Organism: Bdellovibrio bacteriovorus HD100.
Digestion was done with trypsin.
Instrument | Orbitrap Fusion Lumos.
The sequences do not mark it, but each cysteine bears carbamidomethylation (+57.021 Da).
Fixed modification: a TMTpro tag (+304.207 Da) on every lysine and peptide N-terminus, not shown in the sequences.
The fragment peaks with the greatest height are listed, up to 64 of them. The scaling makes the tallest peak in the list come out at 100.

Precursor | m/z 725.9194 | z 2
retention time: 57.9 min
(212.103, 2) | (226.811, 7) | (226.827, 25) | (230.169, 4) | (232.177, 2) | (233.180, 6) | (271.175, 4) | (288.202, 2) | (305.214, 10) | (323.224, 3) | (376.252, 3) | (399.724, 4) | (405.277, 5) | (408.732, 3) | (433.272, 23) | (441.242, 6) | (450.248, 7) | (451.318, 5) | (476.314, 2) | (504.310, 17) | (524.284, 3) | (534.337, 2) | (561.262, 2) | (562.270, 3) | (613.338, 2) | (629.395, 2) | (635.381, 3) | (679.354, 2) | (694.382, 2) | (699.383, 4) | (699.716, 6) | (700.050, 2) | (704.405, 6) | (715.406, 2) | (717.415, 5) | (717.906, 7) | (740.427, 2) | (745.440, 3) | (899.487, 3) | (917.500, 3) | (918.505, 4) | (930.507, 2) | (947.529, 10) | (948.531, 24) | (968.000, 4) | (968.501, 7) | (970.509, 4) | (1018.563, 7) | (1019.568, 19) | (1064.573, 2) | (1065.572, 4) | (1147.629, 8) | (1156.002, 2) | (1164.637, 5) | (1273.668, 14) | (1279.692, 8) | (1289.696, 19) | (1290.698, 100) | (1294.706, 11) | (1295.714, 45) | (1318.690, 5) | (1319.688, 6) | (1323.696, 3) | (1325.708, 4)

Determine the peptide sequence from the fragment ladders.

Precursor record: m/z 725.9194 | charge 2+ | neutral mass 1449.824 Da.

y-ion ladder, read starting at the C-terminus, from H2O plus a proton (19.018):
y2 288.202: +269.184 = possibly L/I + R (order not shown)
y4 534.337: +246.135 = possibly F + V (order not shown)
y5 635.381: +101.044 = T
y? 947.529: +312.148 = an unread stretch
y? 1018.563: +71.034 = A
From the final y ion to the full peptide (MH+): 432.27 = Q with the terminal +304.21

b ions: N-terminus first, starting mass one proton (1.007):
b1 433.272: +432.265 = Q with the terminal +304.21
b2 504.310: +71.038 = A
b4 715.406: +211.096 = possibly N + P (order not shown)
b6 917.500: +202.094 = possibly A + M, or T + T (order not shown)
b7 1064.573: +147.073 = F
The gap from the last b ion to the whole peptide (MH+, less water) is 368.25, which corresponds to an unread stretch

Between the cleavages of b 715.406 and y 635.381, by the precursor mass: 101.05 = T
Between the cleavages of b 1064.573 and y 288.202, by the precursor mass: 99.06 = V

Partial sequence: QA<211.096>TTFV<269.184>.

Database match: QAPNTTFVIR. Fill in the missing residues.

211.096 = PN (calculated 211.096)
269.184 = IR (calculated 269.185)
Peptide mass: 1449.826 Da (calculated).

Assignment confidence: 99%
Ion assignments: {"y2": 288.202, "y4": 534.337, "y5": 635.381, "y8": 947.529, "y9": 1018.563, "b1": 433.272, "b2": 504.310, "b4": 715.406, "b6": 917.500, "b7": 1064.573, "y2-NH3": 271.175, "y8-NH3": 930.507, "b6-H2O": 899.487, "a1": 405.277, "a2": 476.314, "prec-NH3(2+)": 717.415, "cleaved tag": 305.214}